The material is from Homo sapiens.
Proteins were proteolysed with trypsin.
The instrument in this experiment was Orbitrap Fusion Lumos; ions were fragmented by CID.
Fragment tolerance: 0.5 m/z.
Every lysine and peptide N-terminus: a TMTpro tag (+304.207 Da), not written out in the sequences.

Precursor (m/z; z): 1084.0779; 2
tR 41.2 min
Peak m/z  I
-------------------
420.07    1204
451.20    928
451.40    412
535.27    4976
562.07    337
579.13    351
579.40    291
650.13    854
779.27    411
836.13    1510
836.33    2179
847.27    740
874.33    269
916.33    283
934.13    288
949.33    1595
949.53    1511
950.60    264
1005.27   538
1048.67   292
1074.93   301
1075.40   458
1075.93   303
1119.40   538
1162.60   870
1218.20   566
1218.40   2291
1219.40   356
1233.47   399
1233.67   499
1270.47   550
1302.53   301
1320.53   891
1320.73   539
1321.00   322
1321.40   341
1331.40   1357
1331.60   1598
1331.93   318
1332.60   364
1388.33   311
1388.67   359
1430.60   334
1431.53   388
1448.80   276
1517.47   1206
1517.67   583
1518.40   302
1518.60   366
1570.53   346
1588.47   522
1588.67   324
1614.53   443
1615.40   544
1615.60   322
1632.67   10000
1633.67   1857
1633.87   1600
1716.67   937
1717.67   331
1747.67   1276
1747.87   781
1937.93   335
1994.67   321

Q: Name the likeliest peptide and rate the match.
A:
* DDPSQSANVLGEAQK: 0.99

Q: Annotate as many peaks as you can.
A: [(420.07, "b1"), (451.20, "y1"), (535.27, "b2"), (562.07, "y2-NH3"), (579.13, "y2"), (650.13, "y3"), (779.27, "y4"), (836.33, "y5"), (847.27, "b5"), (874.33, "y14^2+"), (916.33, "b6-H2O"), (934.13, "b6"), (949.33, "y6"), (1005.27, "b7"), (1074.93, "p-H2O^2+"), (1119.40, "b8"), (1162.60, "y8"), (1218.40, "b9"), (1219.40, "b9 isotope"), (1233.67, "y9"), (1302.53, "y10-H2O"), (1320.53, "y10"), (1331.60, "b10"), (1388.67, "b11"), (1430.60, "y11-H2O"), (1431.53, "y11-NH3"), (1448.80, "y11"), (1517.47, "b12"), (1570.53, "b13-H2O"), (1588.47, "b13"), (1632.67, "y13"), (1633.67, "y13 isotope"), (1716.67, "b14"), (1717.67, "b14 isotope"), (1747.67, "y14")]